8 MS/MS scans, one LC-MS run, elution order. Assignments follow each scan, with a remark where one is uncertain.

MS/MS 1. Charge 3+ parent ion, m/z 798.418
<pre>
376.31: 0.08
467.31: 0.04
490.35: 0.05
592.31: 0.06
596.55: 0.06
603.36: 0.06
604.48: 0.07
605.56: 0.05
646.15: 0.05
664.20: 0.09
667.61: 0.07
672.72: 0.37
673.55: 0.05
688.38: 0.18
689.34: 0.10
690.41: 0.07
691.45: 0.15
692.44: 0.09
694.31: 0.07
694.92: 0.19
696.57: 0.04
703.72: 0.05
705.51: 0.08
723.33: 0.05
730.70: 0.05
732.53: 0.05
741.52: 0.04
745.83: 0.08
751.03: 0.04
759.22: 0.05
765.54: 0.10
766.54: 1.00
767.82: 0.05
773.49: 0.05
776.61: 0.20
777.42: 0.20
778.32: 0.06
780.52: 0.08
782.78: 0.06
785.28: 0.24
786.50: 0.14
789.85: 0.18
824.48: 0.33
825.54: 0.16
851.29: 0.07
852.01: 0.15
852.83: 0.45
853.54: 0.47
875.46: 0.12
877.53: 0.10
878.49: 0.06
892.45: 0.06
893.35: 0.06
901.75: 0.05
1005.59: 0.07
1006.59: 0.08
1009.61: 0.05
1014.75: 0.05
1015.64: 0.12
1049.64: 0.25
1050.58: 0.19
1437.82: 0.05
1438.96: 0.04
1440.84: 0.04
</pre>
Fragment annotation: 376.31 -> y1, 490.35 -> y2, 604.48 -> y3, 672.72 -> y9++, 691.45 -> y4, 692.44 -> y4 iso1, 694.92 -> b10++, 759.22 -> b11++, 776.61 -> y11-H2O++, 785.28 -> y11++, 824.48 -> b5, 825.54 -> b5 iso1, 852.01 -> b12++, 877.53 -> y5, 878.49 -> y5 iso1, 1005.59 -> y6, 1009.61 -> b15++, 1049.64 -> b7, 1050.58 -> b7 iso1
Top hit: (tmt)-STGWYPQPQ(deam)IQWSNNK(tmt) [40%]; else (tmt)-STGWYPQ(deam)PQIQWSNNK(tmt) [30%]; else (tmt)-STGWYPQPQIQ(deam)WSNNK(tmt) [20%]
Same sequence; the site is what is uncertain.

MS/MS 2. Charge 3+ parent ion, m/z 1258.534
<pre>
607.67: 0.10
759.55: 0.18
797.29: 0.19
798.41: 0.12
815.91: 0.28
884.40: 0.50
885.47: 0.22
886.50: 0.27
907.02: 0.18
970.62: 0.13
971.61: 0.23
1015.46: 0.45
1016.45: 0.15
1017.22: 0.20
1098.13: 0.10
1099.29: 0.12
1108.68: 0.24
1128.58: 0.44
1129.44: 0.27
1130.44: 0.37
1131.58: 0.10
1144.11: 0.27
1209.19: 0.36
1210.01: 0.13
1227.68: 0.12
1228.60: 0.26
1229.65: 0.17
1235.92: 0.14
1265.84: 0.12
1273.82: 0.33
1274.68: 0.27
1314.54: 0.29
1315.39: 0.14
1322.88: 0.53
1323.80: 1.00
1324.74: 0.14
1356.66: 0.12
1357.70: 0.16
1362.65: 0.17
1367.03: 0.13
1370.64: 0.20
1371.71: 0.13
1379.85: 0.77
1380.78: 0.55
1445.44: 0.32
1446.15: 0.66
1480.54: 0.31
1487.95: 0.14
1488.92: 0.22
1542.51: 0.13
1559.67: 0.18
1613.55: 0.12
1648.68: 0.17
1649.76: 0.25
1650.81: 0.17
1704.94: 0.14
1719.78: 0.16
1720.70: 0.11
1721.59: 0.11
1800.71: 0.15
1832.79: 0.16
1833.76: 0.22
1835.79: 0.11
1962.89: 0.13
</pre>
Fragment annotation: 797.29 -> y6, 798.41 -> y6 iso1, 884.40 -> y7, 885.47 -> y7 iso1, 907.02 -> b15++, 1015.46 -> y8, 1016.45 -> y8 iso1, 1128.58 -> y9, 1129.44 -> y9 iso1, 1209.19 -> b20++, 1227.68 -> y10, 1273.82 -> b21++, 1322.88 -> b22++, 1356.66 -> y11, 1362.65 -> b11, 1370.64 -> b23-H2O++, 1379.85 -> b23++, 1445.44 -> b24++, 1488.92 -> b25++, 1649.76 -> b14, 1650.81 -> b14 iso1, 1719.78 -> b29++ or y30-H2O++, 1832.79 -> y15, 1833.76 -> y15 iso1
Top hit: (tmt)-SDHGSSQN(deam)TSMSSIYQNC(cam)AMEVLMSSC(cam)SQC(cam)R isolated at M+1 [60%]; else (tmt)-SDHGSSQ(deam)NTSMSSIYQNC(cam)AMEVLMSSC(cam)SQC(cam)R isolated at M+1 [10%]; else (tmt)-SDHGSSQNTSMSSIYQN(deam)C(cam)AMEVLMSSC(cam)SQC(cam)R isolated at M+1 [10%]

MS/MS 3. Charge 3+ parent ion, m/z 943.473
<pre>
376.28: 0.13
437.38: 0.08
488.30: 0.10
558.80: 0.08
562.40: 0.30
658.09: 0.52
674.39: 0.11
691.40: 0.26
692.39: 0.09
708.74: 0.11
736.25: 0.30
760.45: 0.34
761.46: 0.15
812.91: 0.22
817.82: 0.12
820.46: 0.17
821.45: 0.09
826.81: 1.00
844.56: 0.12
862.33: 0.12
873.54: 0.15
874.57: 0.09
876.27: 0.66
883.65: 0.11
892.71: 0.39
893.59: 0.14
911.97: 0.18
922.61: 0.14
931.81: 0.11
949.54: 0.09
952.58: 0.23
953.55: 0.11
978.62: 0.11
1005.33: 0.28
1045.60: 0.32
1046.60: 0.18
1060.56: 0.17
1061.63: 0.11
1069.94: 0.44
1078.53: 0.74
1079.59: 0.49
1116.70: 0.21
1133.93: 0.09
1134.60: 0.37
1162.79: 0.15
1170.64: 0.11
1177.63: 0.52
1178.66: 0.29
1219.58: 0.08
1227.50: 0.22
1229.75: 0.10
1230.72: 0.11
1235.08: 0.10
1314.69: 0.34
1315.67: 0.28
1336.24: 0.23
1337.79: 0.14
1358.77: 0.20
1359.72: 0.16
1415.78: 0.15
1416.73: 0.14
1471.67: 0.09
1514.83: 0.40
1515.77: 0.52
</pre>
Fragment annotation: 376.28 -> y1, 488.30 -> y2-NH3, 562.40 -> y3, 658.09 -> y9++, 674.39 -> y4-NH3, 691.40 -> y4, 692.39 -> y4 iso1, 708.74 -> b12++, 736.25 -> y11++, 760.45 -> b5, 761.46 -> b5 iso1, 820.46 -> y5, 821.45 -> y5 iso1, 826.81 -> b14++, 873.54 -> b6, 874.57 -> b6 iso1, 876.27 -> b15++, 883.65 -> y14-H2O++, 892.71 -> y14++, 949.54 -> y6, 978.62 -> y16++, 1005.33 -> b17++, 1045.60 -> b8, 1046.60 -> b8 iso1, 1060.56 -> y7-H2O or b18-H2O++, 1069.94 -> b18++, 1078.53 -> y7, 1079.59 -> y7 iso1, 1116.70 -> b9, 1162.79 -> b20++, 1177.63 -> y8, 1178.66 -> y8 iso1, 1229.75 -> b10, 1235.08 -> y21++, 1314.69 -> y9, 1315.67 -> y9 iso1, 1358.77 -> b11, 1359.72 -> b11 iso1, 1415.78 -> b12, 1416.73 -> b12 iso1, 1514.83 -> b13
Top hit: (tmt)-MENGVLGN(deam)ALEGVHVEEEEGEK(tmt) [80%]; else (tmt)-MEN(deam)GVLGNALEGVHVEEEEGEK(tmt) [20%]
Same sequence; the site is what is uncertain.

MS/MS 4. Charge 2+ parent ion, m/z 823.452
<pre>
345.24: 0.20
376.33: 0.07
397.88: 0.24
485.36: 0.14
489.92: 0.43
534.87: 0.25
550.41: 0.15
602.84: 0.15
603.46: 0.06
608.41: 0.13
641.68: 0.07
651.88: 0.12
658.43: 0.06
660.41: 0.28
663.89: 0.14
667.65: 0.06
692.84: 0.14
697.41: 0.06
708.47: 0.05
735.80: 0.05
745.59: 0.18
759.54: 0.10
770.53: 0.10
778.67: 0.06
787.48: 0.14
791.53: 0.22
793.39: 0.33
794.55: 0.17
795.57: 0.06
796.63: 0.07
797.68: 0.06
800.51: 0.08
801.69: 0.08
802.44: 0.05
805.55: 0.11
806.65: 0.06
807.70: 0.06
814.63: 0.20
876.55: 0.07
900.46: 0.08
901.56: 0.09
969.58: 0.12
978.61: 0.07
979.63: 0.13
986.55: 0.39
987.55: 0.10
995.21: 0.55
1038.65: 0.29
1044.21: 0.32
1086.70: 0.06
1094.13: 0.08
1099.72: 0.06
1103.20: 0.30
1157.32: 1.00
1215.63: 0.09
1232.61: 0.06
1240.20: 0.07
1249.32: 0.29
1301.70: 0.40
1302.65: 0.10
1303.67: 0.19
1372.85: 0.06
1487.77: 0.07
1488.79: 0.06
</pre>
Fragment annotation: 345.24 -> y3, 660.41 -> y6, 770.53 -> b5, 814.63 -> precursor-H2O++, 876.55 -> y8, 969.58 -> b7-NH3, 986.55 -> b7, 987.55 -> b7 iso1, 1099.72 -> b8, 1215.63 -> y11-NH3, 1232.61 -> y11, 1301.70 -> b10, 1302.65 -> b10 iso1, 1303.67 -> y12
Top hit: (tmt)-IANLQ(deam)TDLSDGLR [80%]; else (tmt)-IAN(deam)LQTDLSDGLR [20%]
Same sequence; the site is what is uncertain.

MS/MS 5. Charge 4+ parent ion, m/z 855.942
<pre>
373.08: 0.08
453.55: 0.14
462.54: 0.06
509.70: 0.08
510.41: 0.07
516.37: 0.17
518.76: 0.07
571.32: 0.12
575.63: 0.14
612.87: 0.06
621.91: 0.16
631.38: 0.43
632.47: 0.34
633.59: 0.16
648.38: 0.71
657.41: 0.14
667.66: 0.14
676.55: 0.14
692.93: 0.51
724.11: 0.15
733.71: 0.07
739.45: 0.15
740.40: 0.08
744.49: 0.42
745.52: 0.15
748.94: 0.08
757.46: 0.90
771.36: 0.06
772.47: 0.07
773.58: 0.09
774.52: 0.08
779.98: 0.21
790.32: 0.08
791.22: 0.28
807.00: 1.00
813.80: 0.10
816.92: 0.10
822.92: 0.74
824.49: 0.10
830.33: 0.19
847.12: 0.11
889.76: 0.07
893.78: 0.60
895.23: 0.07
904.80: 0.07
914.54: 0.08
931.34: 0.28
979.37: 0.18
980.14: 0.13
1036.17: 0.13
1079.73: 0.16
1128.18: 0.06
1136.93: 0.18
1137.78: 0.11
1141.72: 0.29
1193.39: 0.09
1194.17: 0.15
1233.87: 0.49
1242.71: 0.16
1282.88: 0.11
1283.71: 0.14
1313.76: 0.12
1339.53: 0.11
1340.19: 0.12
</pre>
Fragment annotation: 462.54 -> b7++, 516.37 -> y4, 518.76 -> b8++, 575.63 -> b9++, 631.38 -> y5, 676.55 -> b11++, 739.45 -> b5, 740.40 -> b5 iso1, 744.49 -> y6, 745.52 -> y6 iso1, 847.12 -> b14++, 979.37 -> y16++, 1136.93 -> y19++, 1193.39 -> y20++, 1282.88 -> b21++, 1339.53 -> b22++
Top hit: (tmt)-HAVSDPSILDSLDLNEDEREVLIN(deam)NINR [70%]; else (tmt)-HAVSDPSILDSLDLNEDEREVLINN(deam)INR [10%]; else (tmt)-HAVSDPSILDSLDLNEDEREVLINNIN(deam)R [5%]
Same sequence; the site is what is uncertain.

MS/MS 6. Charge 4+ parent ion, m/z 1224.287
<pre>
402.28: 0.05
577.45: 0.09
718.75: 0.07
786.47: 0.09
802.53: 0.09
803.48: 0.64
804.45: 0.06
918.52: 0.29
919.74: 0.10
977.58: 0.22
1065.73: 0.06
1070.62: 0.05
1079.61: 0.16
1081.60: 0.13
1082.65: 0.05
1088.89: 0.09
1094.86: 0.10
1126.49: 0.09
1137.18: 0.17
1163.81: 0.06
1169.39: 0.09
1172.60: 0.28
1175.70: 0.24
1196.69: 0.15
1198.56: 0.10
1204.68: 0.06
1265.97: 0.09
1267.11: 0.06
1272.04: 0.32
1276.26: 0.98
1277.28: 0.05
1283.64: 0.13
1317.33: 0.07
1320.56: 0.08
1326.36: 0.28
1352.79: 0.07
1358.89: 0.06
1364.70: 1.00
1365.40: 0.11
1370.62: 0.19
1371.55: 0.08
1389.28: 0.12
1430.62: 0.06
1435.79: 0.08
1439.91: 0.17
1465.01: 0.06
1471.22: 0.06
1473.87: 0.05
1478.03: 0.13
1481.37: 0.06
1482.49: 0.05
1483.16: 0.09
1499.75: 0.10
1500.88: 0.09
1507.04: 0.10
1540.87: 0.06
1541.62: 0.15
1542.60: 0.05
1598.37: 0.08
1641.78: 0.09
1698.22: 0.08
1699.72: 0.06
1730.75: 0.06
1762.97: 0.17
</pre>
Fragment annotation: 402.28 -> y5++, 577.45 -> y3, 786.47 -> y5-NH3, 803.48 -> y5, 804.45 -> y5 iso1, 918.52 -> y6, 977.58 -> b14++, 1079.61 -> b16++, 1081.60 -> y7, 1082.65 -> y7 iso1, 1094.86 -> b26+++, 1137.18 -> b17++, 1172.60 -> y19++, 1175.70 -> b28+++, 1196.69 -> y8, 1272.04 -> b31+++, 1276.26 -> b19++, 1283.64 -> y9, 1326.36 -> b32+++, 1352.79 -> y10-H2O, 1364.70 -> b33+++, 1370.62 -> y10, 1371.55 -> y10 iso1, 1389.28 -> b21++, 1430.62 -> b22-H2O++, 1435.79 -> b10, 1439.91 -> b22++, 1471.22 -> y24++, 1478.03 -> b36+++, 1483.16 -> b23++, 1499.75 -> y11, 1500.88 -> y11 iso1, 1507.04 -> b37+++, 1540.87 -> b24++, 1598.37 -> b25++, 1641.78 -> b26++, 1698.22 -> b27++, 1699.72 -> y13, 1762.97 -> b28++
Top hit: (tmt)-LDHVNIVHYN(deam)GC(cam)WDGFDYDPETSDDSLESSDYDPENSK(tmt) [75%]; else (tmt)-LDHVN(deam)IVHYNGC(cam)WDGFDYDPETSDDSLESSDYDPENSK(tmt) [10%]
Same sequence; the site is what is uncertain.

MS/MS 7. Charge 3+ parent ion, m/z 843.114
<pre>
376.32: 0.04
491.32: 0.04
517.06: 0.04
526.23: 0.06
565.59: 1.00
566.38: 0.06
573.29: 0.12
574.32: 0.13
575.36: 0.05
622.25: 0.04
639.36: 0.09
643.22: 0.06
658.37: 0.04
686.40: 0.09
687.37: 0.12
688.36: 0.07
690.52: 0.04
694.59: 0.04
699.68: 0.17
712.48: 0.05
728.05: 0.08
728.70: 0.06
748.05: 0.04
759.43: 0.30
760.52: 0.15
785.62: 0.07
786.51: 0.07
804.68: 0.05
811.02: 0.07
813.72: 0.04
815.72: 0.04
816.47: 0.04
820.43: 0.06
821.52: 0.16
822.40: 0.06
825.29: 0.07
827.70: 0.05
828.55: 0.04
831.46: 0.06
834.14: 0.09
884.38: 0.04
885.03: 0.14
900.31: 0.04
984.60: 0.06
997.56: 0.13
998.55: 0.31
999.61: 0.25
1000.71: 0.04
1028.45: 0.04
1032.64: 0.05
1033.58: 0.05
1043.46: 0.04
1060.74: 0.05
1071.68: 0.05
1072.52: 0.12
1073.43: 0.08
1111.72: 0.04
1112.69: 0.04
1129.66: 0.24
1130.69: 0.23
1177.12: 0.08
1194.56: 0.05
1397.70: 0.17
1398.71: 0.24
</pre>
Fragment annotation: 565.59 -> y10++, 699.68 -> b11++, 728.05 -> y13++, 748.05 -> b12++, 759.43 -> b5, 760.52 -> b5 iso1, 785.62 -> y14++, 884.38 -> y16++, 1032.64 -> y9, 1072.52 -> b8, 1073.43 -> b8 iso1, 1129.66 -> y10, 1397.70 -> b11
Top hit: (tmt)-MQQAAPTDPDLPPGYVQSLIR isolated at M+1 [90%]
Matched intensity: 39%; Order not shown by the fragments: M1-A5, P6-T7, P9-L11, P13-R21

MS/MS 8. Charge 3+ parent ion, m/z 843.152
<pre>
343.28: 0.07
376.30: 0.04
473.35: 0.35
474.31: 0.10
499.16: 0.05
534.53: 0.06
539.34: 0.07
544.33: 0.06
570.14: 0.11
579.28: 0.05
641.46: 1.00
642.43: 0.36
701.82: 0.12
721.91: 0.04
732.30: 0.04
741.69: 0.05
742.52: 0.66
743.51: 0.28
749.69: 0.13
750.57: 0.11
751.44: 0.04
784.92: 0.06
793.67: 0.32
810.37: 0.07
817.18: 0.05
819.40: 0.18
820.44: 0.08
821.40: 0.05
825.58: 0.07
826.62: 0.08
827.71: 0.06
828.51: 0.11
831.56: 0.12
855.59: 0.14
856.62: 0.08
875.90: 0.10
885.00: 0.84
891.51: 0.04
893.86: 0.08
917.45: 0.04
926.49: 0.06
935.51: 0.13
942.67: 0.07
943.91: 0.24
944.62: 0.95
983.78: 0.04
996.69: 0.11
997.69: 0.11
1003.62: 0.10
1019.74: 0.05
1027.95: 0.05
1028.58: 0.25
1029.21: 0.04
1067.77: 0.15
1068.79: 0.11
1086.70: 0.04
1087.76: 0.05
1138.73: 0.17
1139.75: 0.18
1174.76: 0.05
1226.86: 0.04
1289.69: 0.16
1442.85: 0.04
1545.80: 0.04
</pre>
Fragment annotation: 343.28 -> b1, 376.30 -> y1, 473.35 -> y2, 474.31 -> y2 iso1, 539.34 -> b3, 544.33 -> y3, 570.14 -> b10++, 641.46 -> y4, 642.43 -> y4 iso1, 742.52 -> y5, 743.51 -> y5 iso1, 793.67 -> b15++, 826.62 -> b6, 855.59 -> y6, 856.62 -> y6 iso1, 935.51 -> b18-H2O++ or b18-NH3++, 942.67 -> y7, 943.91 -> b18++, 996.69 -> b8, 1067.77 -> b9 or b21-H2O++, 1086.70 -> y9, 1138.73 -> b10, 1442.85 -> y13-H2O
Top hit: (tmt)-LPVSSLGLAASTN(deam)GSSITPAPK(tmt) [80%]

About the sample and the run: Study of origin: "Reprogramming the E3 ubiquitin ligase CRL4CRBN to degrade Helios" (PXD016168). The sample is from Homo sapiens. Sample details: run type: fraction series; strain: Jurkat; material: cells; health: T-cell acute lymphoblastic leukemia cell line; time: 4 hours; tmt channels: vehicle (DMSO) x3, ALV1 1 µM, ALV2 1 µM; fraction: 24. Protease: trypsin. Instrument: Orbitrap Fusion Lumos; fragmentation: CID. Fragment tolerance: 0.5 m/z.